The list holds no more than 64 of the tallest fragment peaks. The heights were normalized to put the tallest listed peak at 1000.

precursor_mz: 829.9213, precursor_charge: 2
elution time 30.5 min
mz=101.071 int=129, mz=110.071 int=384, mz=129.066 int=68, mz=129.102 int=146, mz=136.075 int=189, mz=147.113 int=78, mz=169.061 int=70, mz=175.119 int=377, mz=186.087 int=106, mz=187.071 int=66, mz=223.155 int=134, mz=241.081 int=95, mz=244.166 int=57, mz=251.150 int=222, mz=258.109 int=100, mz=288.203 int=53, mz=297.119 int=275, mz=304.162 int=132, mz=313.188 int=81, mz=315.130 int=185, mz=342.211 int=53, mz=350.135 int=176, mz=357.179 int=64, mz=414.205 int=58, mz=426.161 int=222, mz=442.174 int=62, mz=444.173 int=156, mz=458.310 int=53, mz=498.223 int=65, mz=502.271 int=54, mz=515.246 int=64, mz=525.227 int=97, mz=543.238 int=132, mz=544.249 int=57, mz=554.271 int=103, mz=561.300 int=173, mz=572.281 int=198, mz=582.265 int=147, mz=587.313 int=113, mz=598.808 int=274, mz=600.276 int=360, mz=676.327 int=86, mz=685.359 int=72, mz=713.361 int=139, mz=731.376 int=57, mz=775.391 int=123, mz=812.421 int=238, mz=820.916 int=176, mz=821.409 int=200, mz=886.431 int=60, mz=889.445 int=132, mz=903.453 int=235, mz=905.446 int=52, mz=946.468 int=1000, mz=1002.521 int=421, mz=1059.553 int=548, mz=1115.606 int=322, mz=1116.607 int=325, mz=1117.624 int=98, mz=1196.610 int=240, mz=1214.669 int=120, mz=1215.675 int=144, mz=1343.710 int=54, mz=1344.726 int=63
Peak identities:
| m/z | ion |
|---|---|
| 946.47 | y9 |
| 1059.55 | y10 |
| 110.07 | imm(H) |
| 175.12 | y1 |
| 600.28 | b5 |
| 598.81 | y11++ |
| 1196.61 | y11 |
| 251.15 | LH internal |
| 821.41 | p-NH3++ |
| 572.28 | a5 |
| 136.08 | imm(Y) |
| 820.92 | p-H2O++ |
| 350.14 | b3 |
| 582.27 | b5-H2O |
| 713.36 | b6 |
| 223.16 | LH-CO internal |
| 889.45 | y8 |
| 101.07 | imm(Q) |
| 169.06 | b2-H2O |
| 187.07 | b2 |
| 414.21 | b8++ |
| 731.38 | y6 |
| 502.27 | y4 |
Top candidate: EGYLHIGGTTQQAQR
Conf.: 0.90
PTMs: none | Calculated mass: 1657.8172 Da | Error: +6.5 ppm | Explained intensity: 51% | Cleavages seen: 10 of 14 | Protein: Carboxylesterase 1F (Ces1f, Q91WU0) | Residues: 522-536 | Taxon: Mus musculus | Measured neutral mass: 1657.828 Da
Likely co-fragmented peptide: EGQEVIVQVDKEER [z=2] - y2 304.16, b3 315.13, b4 444.17, b5 543.24, y4 561.30, y5 676.33, y6 775.39, y7 903.45, y8 1002.52, y9 1115.61, y10 1214.67, y11 1343.71

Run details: The sample analysed here came from Mus musculus. The study seeks proteins that bind CHCHD2 in liver cells. Human CHCHD2 was overexpressed in primary mouse hepatocytes by adenovirus, and lysates were immunoprecipitated with an anti-CHCHD2 antibody or with rabbit IgG as a control. Bound proteins were identified by proteomics. The sample: material: primary hepatocytes; genotype: overexpression of human CHCHD2 (adenovirus); extract: co-immunoprecipitation eluate. The protein sample was treated with trypsin for digestion. Note that the instrument was Q Exactive HF.